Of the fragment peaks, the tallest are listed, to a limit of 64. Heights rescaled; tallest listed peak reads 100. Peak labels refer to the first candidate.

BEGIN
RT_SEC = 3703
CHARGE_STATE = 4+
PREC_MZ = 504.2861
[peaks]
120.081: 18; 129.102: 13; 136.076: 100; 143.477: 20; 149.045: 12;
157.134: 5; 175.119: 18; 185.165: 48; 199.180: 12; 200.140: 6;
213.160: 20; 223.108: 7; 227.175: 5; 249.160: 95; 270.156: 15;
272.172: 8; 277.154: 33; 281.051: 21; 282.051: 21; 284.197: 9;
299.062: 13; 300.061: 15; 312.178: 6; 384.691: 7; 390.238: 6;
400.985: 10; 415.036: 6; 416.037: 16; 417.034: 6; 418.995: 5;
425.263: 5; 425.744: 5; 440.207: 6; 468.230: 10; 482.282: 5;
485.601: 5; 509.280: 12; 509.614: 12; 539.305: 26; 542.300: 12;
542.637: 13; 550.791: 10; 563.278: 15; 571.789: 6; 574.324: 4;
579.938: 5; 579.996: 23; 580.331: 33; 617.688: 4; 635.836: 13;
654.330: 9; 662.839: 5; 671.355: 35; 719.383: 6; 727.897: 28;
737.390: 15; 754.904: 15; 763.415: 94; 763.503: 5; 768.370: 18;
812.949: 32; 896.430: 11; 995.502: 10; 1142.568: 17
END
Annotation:
mz,ion
175.12,y1
312.18,y2
425.26,y3
482.28,y4
539.31,y5
270.16,y5^2
654.33,y6
768.37,y7
384.69,y7^2
896.43,y8
995.50,y9
1142.57,y10
571.79,y10^2
635.84,y11^2
671.36,y12^2
727.90,y13^2
485.60,y13^3
763.42,y14^2
509.28,y14^3
812.95,y15^2
542.30,y15^3
580.00,y16^3
617.69,y17^3
277.15,b2
390.24,b3
440.21,y8-NH3^2
563.28,y10-NH3^2
662.84,y12-NH3^2
719.38,y13-NH3^2
754.90,y14-NH3^2
249.16,a2
185.17,internal LV-CO
199.18,internal LL-CO
200.14,internal AK
213.16,internal LV
227.18,internal LL
284.20,internal LVA
120.08,immonium F
136.08,immonium Y
509.61,y14^3+i
542.64,y15^3+i
580.33,y16^3+i
Rank 1: YLLVALAKFVQNDGGLHR, 99%
Mods: none | Calculated monoisotopic mass: 2013.1160 Da | Cleavages seen: 17 of 17 | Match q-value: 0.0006 | Precursor neutral mass: 2013.115 Da | Residues the ladder does not order: none

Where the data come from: This sample is of Caenorhabditis elegans origin. Experimental condition: treatment: BS3 cross-linking; dose: 0.5 mM BS3; extract: in-gel trypsin digest of cross-linked bands. The enzyme used for digestion was trypsin. For these measurements the instrument was Orbitrap Ascend.